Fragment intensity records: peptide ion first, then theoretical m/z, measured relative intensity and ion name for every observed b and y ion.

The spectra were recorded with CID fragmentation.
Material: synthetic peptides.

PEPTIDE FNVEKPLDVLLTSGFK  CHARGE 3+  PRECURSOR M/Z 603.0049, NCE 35
262.119:2300 (b2)
294.181:100 (y2)
326.687:600 (y6²⁺)
351.203:900 (y3)
361.187:700 (b3)
383.229:800 (y7²⁺)
414.734:200 (b7²⁺)
432.763:200 (y8²⁺)
438.235:2400 (y4)
472.248:1200 (b8²⁺)
490.230:1300 (b4)
521.782:4299 (b9²⁺)
539.282:7300 (y5)
546.819:300 (y10²⁺)
578.324:6802 (b10²⁺)
595.345:300 (y11²⁺)
618.325:1000 (b5)
634.866:1899 (b11²⁺)
652.366:9902 (y6)
659.392:700 (y12²⁺)
685.390:1500 (b12²⁺)
715.377:1100 (b6)
723.914:4800 (y13²⁺)
728.906:400 (b13²⁺)
757.417:300 (b14²⁺)
765.451:3999 (y7)
773.448:10000 (y14²⁺)
828.461:200 (b7)
830.469:2400 (y15²⁺)
864.519:600 (y8)
943.488:1200 (b8)
979.546:200 (y9)
1042.557:2700 (b9)
1155.641:700 (b10)
1189.683:200 (y11)

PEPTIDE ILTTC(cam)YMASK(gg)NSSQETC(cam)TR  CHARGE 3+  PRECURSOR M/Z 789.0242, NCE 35
227.175:200 (b2)
276.167:100 (y2)
328.223:200 (b3)
429.271:200 (b4)
436.197:400 (y3)
441.193:300 (y7²⁺)
484.709:200 (y8²⁺)
537.245:800 (y4)
541.730:400 (y9²⁺)
589.301:200 (b5)
642.310:400 (b10²⁺)
662.799:700 (y10²⁺)
666.288:1100 (y5)
699.331:300 (b11²⁺)
706.315:1500 (y11²⁺)
741.834:1200 (y12²⁺)
742.847:700 (b12²⁺)
752.365:400 (b6)
794.346:100 (y6)
807.354:800 (y13²⁺)
881.378:600 (y7)
883.405:200 (b7)
888.886:1600 (y14²⁺)
914.914:200 (b15²⁺)
954.442:200 (b8)
965.438:100 (b16²⁺)
968.410:1200 (y8)
1019.425:2500 (y16²⁺)
1041.474:200 (b9)
1045.453:100 (b17²⁺)
1069.949:10000 (y17²⁺)
1082.453:300 (y9)
1126.491:700 (y18²⁺)
1283.612:100 (b10)
1397.655:100 (b11)

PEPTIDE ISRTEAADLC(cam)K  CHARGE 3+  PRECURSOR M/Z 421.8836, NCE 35
147.113:800 (y1)
201.123:500 (b2)
229.640:300 (b4²⁺)
268.131:500 (y4²⁺)
294.161:1200 (b5²⁺)
303.649:800 (y5²⁺)
307.143:1000 (y2)
329.680:1300 (b6²⁺)
339.168:1000 (y6²⁺)
357.224:700 (b3)
365.198:1300 (b7²⁺)
403.689:3799 (y7²⁺)
454.213:300 (y8²⁺)
458.272:500 (b4)
479.254:500 (b9²⁺)
532.264:3000 (y9²⁺)
535.254:4600 (y4)
559.269:1801 (b10²⁺)
575.780:10000 (y10²⁺)
587.315:1200 (b5)
606.292:2400 (y5)
658.352:1200 (b6)
677.329:900 (y6)
729.389:700 (b7)

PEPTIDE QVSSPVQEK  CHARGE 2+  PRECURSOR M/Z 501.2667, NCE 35
147.113:900 (y1)
228.134:1801 (b2)
276.155:800 (y2)
300.671:400 (y5²⁺)
315.166:400 (b3)
344.187:700 (y6²⁺)
387.703:2900 (y7²⁺)
402.198:1899 (b4)
404.214:1400 (y3)
437.237:800 (y8²⁺)
598.320:100 (b6)
600.335:10000 (y5)
687.367:1500 (y6)
774.399:3999 (y7)
855.421:600 (b8)
873.468:500 (y8)

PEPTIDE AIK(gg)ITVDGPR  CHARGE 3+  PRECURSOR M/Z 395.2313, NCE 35
214.137:200 (b3²⁺)
222.614:200 (y4²⁺)
329.193:3000 (y3)
370.737:1000 (b6²⁺)
379.214:300 (y7²⁺)
427.266:900 (b3)
428.250:1100 (b7²⁺)
444.220:6802 (y4)
500.283:10000 (y8²⁺)
540.350:800 (b4)
543.289:1700 (y5)
556.825:300 (y9²⁺)
641.398:1200 (b5)
644.336:500 (y6)
740.466:300 (b6)

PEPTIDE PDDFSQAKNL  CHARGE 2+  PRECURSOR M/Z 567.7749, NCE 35
213.087:1300 (b2)
246.145:1700 (y2)
287.171:300 (y5²⁺)
328.114:3601 (b3)
330.687:200 (y6²⁺)
374.240:1801 (y3)
404.222:200 (y7²⁺)
445.277:3999 (y4)
461.735:200 (y8²⁺)
475.182:2600 (b4)
502.228:10000 (b9²⁺)
519.249:1899 (y9²⁺)
562.214:400 (b5)
573.336:200 (y5)
660.367:4099 (y6)
690.273:2200 (b6)
761.310:3101 (b7)
807.436:2500 (y7)
889.405:6802 (b8)
922.463:3000 (y8)
1003.448:700 (b9)
1037.490:1300 (y9)

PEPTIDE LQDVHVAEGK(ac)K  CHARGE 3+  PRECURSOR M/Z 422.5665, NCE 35
242.150:1300 (b2)
297.156:400 (b5²⁺)
337.198:300 (y6²⁺)
346.690:500 (b6²⁺)
357.177:600 (b3)
374.240:400 (y3)
382.208:200 (b7²⁺)
405.727:700 (y7²⁺)
446.730:100 (b8²⁺)
455.261:2000 (y8²⁺)
456.245:200 (b4)
503.282:600 (y4)
512.775:10000 (y9²⁺)
574.320:1100 (y5)
576.804:2400 (y10²⁺)
593.304:500 (b5)
673.388:400 (y6)

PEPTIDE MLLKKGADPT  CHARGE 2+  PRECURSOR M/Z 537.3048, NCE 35
217.118:7998 (y2)
245.132:1400 (b2)
332.145:200 (y3)
358.216:600 (b3)
371.736:200 (b7²⁺)
415.243:1801 (y8²⁺)
429.249:800 (b8²⁺)
460.204:200 (y5)
471.785:1100 (y9²⁺)
477.776:1000 (b9²⁺)
486.311:900 (b4)
588.299:1000 (y6)
614.406:700 (b5)
671.427:100 (b6)
716.394:1700 (y7)
742.464:600 (b7)
829.478:2800 (y8)
857.491:10000 (b8)
942.562:300 (y9)

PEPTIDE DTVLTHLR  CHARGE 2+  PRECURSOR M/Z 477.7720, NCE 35
175.119:500 (y1)
217.082:1000 (b2)
263.658:200 (y4²⁺)
288.203:1300 (y2)
316.150:2500 (b3)
320.200:1000 (y5²⁺)
369.735:5298 (y6²⁺)
420.259:3501 (y7²⁺)
425.262:3301 (y3)
429.234:1300 (b4)
526.310:8999 (y4)
530.282:500 (b5)
639.394:10000 (y5)
667.341:500 (b6)
738.462:2300 (y6)
780.425:900 (b7)

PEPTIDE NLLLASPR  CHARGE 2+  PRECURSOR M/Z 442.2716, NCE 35
228.134:3701 (b2)
272.172:700 (y2)
328.708:200 (y6²⁺)
341.218:8198 (b3)
359.204:3101 (y3)
385.250:200 (y7²⁺)
430.241:7500 (y4)
454.302:4299 (b4)
525.340:2400 (b5)
543.325:10000 (y5)
612.372:400 (b6)
656.409:8799 (y6)

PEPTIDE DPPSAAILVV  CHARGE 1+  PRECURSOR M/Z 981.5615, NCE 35
397.172:300 (b4)
468.209:600 (b5)
539.246:1300 (b6)
652.330:5200 (b7)
765.414:6201 (b8)
769.482:800 (y8)
864.483:10000 (b9)

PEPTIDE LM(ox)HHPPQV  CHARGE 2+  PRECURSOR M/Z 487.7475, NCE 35
246.145:300 (y2)
261.127:600 (b2)
316.652:200 (b5²⁺)
343.198:700 (y3)
357.688:800 (y6²⁺)
365.179:300 (b6²⁺)
398.186:600 (b3)
429.208:8501 (b7²⁺)
431.205:1400 (y7²⁺)
440.250:10000 (y4)
535.245:6099 (b4)
577.309:700 (y5)
632.297:400 (b5)
714.368:2800 (y6)
729.350:300 (b6)
857.409:200 (b7)

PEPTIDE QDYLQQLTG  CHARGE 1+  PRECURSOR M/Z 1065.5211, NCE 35
407.156:300 (b3)
418.230:200 (y4)
520.240:600 (b4)
546.288:700 (y5)
648.299:2100 (b5)
659.372:300 (y6)
776.357:2500 (b6)
822.436:600 (y7)
889.441:10000 (b7)
937.463:300 (y8)
990.489:8901 (b8)

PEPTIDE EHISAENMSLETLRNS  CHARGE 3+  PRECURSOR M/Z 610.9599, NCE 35
220.093:800 (y2)
234.116:200 (b4²⁺)
245.143:200 (y4²⁺)
267.109:200 (b2)
295.666:100 (y5²⁺)
334.156:100 (b6²⁺)
360.188:500 (y6²⁺)
376.194:2200 (y3)
380.193:300 (b3)
391.177:300 (b7²⁺)
416.730:300 (y7²⁺)
456.698:500 (b8²⁺)
460.246:900 (y8²⁺)
467.225:200 (b4)
489.278:2100 (y4)
500.214:2800 (b9²⁺)
525.766:700 (y9²⁺)
538.262:700 (b5)
556.756:1899 (b10²⁺)
582.788:3501 (y10²⁺)
590.326:3201 (y5)
621.277:800 (b11²⁺)
647.309:400 (y11²⁺)
667.305:200 (b6)
671.801:1100 (b12²⁺)
682.827:200 (y12²⁺)
719.368:4600 (y6)
726.343:100 (y13²⁺)
728.343:1700 (b13²⁺)
781.348:900 (b7)
806.393:10000 (b14²⁺)
832.452:800 (y7)
851.415:400 (y15²⁺)
863.415:2500 (b15²⁺)
912.388:900 (b8)
919.484:600 (y8)
999.420:400 (b9)
1050.525:100 (y9)
1112.504:200 (b10)